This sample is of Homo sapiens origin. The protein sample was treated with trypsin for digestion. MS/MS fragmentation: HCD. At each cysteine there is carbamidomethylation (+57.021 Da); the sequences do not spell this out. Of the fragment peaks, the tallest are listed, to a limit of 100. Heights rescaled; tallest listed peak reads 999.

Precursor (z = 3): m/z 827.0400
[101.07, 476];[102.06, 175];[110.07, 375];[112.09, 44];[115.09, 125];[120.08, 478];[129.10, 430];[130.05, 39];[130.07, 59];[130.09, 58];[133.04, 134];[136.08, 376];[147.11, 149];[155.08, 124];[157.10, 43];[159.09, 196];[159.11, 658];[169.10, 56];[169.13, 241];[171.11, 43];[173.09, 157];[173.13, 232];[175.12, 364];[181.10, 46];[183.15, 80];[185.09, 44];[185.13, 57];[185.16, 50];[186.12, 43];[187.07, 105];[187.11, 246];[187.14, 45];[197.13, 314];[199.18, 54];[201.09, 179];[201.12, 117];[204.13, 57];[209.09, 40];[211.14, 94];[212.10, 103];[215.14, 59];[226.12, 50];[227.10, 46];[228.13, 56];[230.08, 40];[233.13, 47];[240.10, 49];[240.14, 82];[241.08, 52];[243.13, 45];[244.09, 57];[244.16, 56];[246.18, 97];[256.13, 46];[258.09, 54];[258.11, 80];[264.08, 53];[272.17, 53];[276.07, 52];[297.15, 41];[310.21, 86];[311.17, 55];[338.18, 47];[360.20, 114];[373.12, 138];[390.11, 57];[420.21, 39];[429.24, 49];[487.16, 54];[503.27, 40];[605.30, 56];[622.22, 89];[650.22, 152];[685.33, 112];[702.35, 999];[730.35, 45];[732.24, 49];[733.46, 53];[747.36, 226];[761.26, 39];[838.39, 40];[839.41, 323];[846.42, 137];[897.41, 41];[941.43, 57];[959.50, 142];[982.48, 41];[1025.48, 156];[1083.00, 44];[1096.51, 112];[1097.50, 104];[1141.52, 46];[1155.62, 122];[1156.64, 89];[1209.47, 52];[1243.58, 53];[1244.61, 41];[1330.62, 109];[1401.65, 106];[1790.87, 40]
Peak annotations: 175.12 = y1, 605.30 = y5, 702.35 = y6, 839.41 = y7, 420.21 = y7²⁺, 1025.48 = y8, 1096.51 = y9, 1243.58 = y10, 1330.62 = y11, 1401.65 = y12, 187.11 = b2, 685.33 = y6-NH3, 169.10 = b2-H2O, 297.15 = b3-H2O, 159.11 = a2, 373.12 = PCD internal, 101.07 = immonium Q, 110.07 = immonium H, 112.09 = immonium R-NH3, 120.08 = immonium F, 133.04 = immonium C(cam), 136.08 = immonium Y, 159.09 = immonium W
Assignment: SVQPCDN(+0.98)YIASFAWHPTSQNR
Probability: 0.85
Next best: SVQ(+0.98)PCDNYIASFAWHPTSQNR, 0.10
Localization is not certain.
Mass error: -1.6 ppm; Explained intensity: 46%; Cleavages seen: 10 of 20; Source protein: GATOR2 complex protein MIOS (MIOS, Q9NXC5); Protein's organism: Homo sapiens; Order taken from the database: S1-V2, Q3-I9, T17-N20